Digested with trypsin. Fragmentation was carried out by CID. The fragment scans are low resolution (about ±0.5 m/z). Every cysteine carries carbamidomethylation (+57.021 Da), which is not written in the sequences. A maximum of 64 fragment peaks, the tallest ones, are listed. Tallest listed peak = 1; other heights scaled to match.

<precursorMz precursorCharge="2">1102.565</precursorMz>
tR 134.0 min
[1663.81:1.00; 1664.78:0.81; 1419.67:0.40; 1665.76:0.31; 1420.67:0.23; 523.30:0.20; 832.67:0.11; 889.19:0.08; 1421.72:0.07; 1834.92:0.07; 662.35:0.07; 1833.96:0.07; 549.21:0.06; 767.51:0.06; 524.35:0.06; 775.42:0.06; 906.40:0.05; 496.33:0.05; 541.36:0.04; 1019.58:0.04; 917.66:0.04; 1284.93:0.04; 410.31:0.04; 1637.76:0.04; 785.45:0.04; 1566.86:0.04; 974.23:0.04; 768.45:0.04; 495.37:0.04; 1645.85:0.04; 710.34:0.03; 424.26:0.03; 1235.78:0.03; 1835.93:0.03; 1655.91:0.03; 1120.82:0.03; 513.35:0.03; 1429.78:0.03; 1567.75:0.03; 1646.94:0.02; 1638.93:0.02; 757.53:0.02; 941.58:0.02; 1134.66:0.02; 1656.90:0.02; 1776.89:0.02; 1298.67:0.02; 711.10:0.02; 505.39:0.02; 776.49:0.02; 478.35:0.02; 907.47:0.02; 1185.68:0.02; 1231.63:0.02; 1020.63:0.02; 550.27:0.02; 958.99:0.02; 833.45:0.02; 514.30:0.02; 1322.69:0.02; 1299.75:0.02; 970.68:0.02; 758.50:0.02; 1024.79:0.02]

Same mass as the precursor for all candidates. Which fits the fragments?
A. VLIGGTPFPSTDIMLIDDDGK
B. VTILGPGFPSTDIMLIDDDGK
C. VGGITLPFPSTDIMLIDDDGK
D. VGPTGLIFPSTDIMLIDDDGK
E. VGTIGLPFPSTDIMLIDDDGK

E

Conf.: confident
Assigned peaks:
- 410.31: b5-18
- 513.35: a6
- 523.30: b6-18
- 541.36: b6
- 549.21: y5
- 550.27: y5+i
- 662.35: y6
- 710.34: y13^2
- 757.53: a8
- 767.51: b8-18
- 775.42: y7
- 776.49: y7+i
- 785.45: b8
- 832.67: y15^2
- 889.19: y16^2
- 906.40: y8
- 907.47: y8+i
- 917.66: y17^2
- 941.58: a10
- 974.23: y18^2
- 1019.58: y9
- 1020.63: y9+i
- 1134.66: y10
- 1185.68: b12
- 1298.67: b13
- 1299.75: b13+i
- 1419.67: y13
- 1420.67: y13+i
- 1429.78: b14
- 1566.86: y14
- 1567.75: y14+i
- 1645.85: y15-18
- 1646.94: y15-18+i
- 1655.91: b16
- 1656.90: b16+i
- 1663.81: y15
- 1664.78: y15+i
- 1776.89: y16
- 1833.96: y17
- 1834.92: y17+i